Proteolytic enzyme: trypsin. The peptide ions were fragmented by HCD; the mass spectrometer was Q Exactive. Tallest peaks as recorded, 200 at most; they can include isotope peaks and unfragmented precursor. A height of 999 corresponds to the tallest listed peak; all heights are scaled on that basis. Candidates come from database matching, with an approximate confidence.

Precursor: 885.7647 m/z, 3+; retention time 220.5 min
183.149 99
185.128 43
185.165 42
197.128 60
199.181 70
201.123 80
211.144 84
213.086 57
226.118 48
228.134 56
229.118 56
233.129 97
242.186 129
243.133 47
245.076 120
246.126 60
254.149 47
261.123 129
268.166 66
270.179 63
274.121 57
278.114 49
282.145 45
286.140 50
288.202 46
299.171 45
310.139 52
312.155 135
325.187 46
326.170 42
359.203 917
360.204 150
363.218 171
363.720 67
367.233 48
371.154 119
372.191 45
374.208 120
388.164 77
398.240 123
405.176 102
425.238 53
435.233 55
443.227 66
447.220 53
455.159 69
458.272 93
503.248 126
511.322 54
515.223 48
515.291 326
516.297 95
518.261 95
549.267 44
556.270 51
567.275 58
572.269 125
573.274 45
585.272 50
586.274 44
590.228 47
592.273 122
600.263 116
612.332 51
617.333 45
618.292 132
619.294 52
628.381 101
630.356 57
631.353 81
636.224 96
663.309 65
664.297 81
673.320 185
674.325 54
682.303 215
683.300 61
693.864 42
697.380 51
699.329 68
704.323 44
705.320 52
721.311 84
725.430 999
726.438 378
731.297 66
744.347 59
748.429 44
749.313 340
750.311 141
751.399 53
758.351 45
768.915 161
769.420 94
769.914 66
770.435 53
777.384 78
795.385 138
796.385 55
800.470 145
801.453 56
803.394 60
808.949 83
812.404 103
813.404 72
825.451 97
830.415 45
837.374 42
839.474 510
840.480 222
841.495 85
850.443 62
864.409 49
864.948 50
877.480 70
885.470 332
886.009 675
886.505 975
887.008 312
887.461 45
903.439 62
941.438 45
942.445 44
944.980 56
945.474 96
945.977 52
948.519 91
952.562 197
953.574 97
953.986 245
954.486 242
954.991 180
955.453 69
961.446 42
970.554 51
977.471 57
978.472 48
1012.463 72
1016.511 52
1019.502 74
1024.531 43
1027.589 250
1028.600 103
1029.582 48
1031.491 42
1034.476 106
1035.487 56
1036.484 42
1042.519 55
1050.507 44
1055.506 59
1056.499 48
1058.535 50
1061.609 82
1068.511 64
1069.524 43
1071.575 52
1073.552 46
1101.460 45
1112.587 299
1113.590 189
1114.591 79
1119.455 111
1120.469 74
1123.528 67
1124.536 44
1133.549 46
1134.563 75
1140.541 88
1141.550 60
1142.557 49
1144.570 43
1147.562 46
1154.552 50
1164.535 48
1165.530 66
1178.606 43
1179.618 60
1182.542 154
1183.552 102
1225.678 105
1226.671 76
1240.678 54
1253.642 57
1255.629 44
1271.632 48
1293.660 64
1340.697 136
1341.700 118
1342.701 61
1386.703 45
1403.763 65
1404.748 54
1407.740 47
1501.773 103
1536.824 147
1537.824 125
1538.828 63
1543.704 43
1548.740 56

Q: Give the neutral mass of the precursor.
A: Mass (neutral) 2654.272 Da, computed as (m/z − 1.00728) × 3.

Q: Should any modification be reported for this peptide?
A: Yes. What should be reported: carbamidomethylation on C15.

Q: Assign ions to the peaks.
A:
359.203  y3 +PSR
458.272  y4 +V
515.291  y5 +G
628.381  y6 +L
725.430  y7 +P
363.218  y7++
839.474  y8 +N
952.562  y9 +L
1112.587  y10 +C[Carbamidomethyl]
1225.678  y11 +I
1340.697  y12 +D
1536.824  y14 +PV
768.915  y14++
953.986  y18++
245.076  b2 +ED
636.224  b5 +MPY
749.313  b6 +L
1119.455  b10
1543.704  b14
944.980  y18-H2O++
945.474  y18-NH3++
455.159  b4-H2O
731.297  b6-H2O
1101.460  b10-H2O
183.149  int(LP-CO)
197.128  int(PV)
201.123  int(DI-CO)
211.144  int(LP)
213.086  int(PD)
228.134  int(LN)
229.118  int(DI)
233.129  int(PY-CO)
246.126  int(IC[Carbamidomethyl]-CO)
254.149  int(GVP)
261.123  int(PY)
268.166  int(PLG)
270.179  int(LGV)
274.121  int(IC[Carbamidomethyl])
312.155  int(PVD)
325.187  int(LNP)
326.170  int(LPD)
367.233  int(PLGV)
371.154  int(PDGT)
374.208  int(PYL)
388.164  int(C[Carbamidomethyl]LN)
425.238  int(PVDI)
567.275  int(PDGTPV)
585.272  int(PVDIC[Carbamidomethyl])
360.204  y3 isotope
363.720  y7++ isotope
516.297  y5 isotope
726.438  y7 isotope
750.311  b6 isotope
769.420  y14++ isotope
840.480  y8 isotope
945.977  y18-NH3++ isotope
953.574  y9 isotope
954.486  y18++ isotope
954.991  y18++ 2nd isotope
1113.590  y10 isotope
1114.591  y10 2nd isotope
1120.469  b10 isotope
1226.671  y11 isotope
1341.700  y12 isotope
1342.701  y12 2nd isotope
1537.824  y14 isotope
1538.828  y14 2nd isotope

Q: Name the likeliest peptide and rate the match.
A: EDMPYLPDGTPVDIC[Carbamidomethyl]LNPLGVPSR, confident, 99%

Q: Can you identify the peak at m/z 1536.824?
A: m/z 1536.824 is identified as y14, representing the last 14 residues (PVDICLNPLGVPSR), charge 1+.

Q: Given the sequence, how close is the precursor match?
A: The calculated m/z equals 885.7646; accordingly, the error equals +0.1 ppm.

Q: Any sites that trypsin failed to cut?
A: Missed sites: 0.

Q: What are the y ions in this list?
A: y3, y4, y5, y6, y7, y8, y9, y10, y11, y12, y14 and y18.